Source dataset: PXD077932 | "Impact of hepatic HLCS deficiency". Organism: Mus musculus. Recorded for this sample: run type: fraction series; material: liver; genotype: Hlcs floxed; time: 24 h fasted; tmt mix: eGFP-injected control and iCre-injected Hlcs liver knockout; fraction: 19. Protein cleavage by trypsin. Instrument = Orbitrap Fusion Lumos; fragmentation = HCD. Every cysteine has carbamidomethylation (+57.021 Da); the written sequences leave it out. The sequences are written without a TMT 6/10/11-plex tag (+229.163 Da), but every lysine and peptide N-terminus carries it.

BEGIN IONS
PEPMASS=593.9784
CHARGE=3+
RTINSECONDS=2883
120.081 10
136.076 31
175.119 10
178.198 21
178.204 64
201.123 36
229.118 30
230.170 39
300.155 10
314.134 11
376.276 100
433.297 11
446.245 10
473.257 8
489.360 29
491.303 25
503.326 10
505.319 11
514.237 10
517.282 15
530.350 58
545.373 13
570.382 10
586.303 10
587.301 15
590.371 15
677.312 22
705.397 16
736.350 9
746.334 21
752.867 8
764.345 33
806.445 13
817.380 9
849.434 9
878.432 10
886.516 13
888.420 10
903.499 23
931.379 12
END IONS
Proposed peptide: ESACSLPTDVDK, almost certain, 99%
Formula: C69[13C]8H128N16[15N]2O27S
Mass error: +0.4 ppm
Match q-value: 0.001
Order taken from the database: E1-S2
Explained peaks:
230.170 intact tag
314.134 internal PTD
376.276 y1
446.245 b2
491.303 y2
517.282 b3
590.371 y3
677.312 b4
705.397 y4
736.350 a5
746.334 b5-H2O
764.345 b5
806.445 y5
903.499 y6